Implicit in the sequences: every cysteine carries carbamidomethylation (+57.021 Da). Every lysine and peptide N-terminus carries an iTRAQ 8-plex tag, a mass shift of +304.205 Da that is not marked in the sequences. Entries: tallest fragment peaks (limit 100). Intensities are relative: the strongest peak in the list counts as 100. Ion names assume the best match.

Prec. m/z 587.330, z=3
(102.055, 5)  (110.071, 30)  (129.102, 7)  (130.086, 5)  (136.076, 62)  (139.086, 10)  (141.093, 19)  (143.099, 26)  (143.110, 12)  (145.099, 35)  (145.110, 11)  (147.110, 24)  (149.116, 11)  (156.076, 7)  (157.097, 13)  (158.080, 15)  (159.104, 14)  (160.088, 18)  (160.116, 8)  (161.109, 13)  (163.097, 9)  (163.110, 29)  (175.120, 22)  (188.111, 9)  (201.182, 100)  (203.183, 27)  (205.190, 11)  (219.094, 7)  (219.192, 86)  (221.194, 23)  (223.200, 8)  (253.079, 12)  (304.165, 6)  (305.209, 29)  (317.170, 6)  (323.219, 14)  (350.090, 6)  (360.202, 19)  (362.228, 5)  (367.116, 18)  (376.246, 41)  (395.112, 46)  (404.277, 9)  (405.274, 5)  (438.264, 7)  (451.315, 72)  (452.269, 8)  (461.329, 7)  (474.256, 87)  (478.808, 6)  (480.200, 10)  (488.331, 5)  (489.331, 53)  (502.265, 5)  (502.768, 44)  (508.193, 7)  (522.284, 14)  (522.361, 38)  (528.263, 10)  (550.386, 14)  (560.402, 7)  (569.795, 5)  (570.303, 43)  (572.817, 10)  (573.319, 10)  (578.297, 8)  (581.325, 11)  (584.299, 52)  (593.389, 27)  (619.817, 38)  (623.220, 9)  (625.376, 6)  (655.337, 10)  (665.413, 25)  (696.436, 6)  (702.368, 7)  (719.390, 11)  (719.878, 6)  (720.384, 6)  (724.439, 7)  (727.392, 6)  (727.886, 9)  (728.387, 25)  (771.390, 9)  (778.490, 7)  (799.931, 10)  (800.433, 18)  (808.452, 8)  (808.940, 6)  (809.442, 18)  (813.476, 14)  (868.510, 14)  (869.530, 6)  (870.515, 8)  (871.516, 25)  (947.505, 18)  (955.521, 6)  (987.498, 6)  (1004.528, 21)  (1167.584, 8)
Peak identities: 451.315 = y1 +K, 593.389 = y3 +AA, 813.476 = y5 +GY, 719.390 = b3 +REE, 360.202 = b3^2, 947.505 = b5 +LD, 474.256 = b5^2, 1004.528 = b6 +G, 502.768 = b6^2, 1167.584 = b7 +Y, 584.299 = b7^2, 619.817 = b8^2 +A, 655.337 = b9^2 +A, 702.368 = b3-NH3, 987.498 = b6-NH3, 581.325 = p-H2O^3, 102.055 = imm. E, 136.076 = imm. Y, 305.209 = whole tag
Leading candidate: REELDGYAAK (98%)
Modified residues: only the fixed ones
Chemical formula: C63[13C]14H126N20[15N]2O24
Calculated monoisotopic mass: 1758.9726 Da
Backbone bonds with an ion: 6 of 9
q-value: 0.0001
From protein: Acyl-CoA dehydrogenase (C7M84_017933, A0A423SIW9)
Neutral mass: 1758.968 Da
Specificity: one end was not made by the enzyme

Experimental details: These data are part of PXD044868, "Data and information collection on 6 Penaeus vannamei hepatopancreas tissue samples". Organism of origin: Penaeus vannamei. Proteolysis: trypsin. The mass spectrometer used for acquisition was Q Exactive HF.